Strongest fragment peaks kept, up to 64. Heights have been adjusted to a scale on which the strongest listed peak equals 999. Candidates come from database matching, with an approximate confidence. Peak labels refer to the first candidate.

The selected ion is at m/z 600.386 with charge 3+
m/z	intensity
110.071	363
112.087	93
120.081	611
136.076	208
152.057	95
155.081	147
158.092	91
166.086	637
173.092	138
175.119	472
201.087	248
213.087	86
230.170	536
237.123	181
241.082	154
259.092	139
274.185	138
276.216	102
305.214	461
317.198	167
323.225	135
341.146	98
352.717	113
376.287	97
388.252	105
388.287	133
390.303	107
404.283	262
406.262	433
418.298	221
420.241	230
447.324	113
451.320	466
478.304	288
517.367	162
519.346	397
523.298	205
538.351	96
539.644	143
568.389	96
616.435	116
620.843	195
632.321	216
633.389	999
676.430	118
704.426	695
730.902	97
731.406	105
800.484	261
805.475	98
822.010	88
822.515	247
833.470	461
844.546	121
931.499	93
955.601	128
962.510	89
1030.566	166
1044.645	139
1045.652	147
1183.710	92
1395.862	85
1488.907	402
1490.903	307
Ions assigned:
mz,ion
175.119,y1+ +R
523.298,y5+
955.601,y6+ +K(+304.21)
478.304,y6++
1183.710,y8+ +LD
1395.862,y10+ +LV
404.283,b1+ +(+304.21)-V
517.367,b2+ +L
616.435,b3+ +V
844.546,b5+ +LD
158.092,y1-NH3+
376.287,a1+
112.087,imm(R-NH3)
305.214,intact tag
Ranking:
1) (+304.21)-VLVLDK(+304.21)PGPPR (confidence 0.99)
Mods: a TMTpro tag on the N-terminus and a TMTpro tag on K6
Bonds covered: 6 of 10
Protein: Titin (TTN, Q8WZ42)
Location: 18231-18241
Order taken from the database: L4-D5, P7-P10

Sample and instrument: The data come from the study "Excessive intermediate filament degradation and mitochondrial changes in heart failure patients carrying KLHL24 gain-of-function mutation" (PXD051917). Organism: Homo sapiens. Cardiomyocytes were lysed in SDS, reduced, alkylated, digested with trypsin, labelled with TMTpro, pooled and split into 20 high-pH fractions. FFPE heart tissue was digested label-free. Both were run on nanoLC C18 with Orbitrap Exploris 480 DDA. Peptides were produced with trypsin as the protease. How were the spectra acquired? On Orbitrap Exploris 480, using HCD.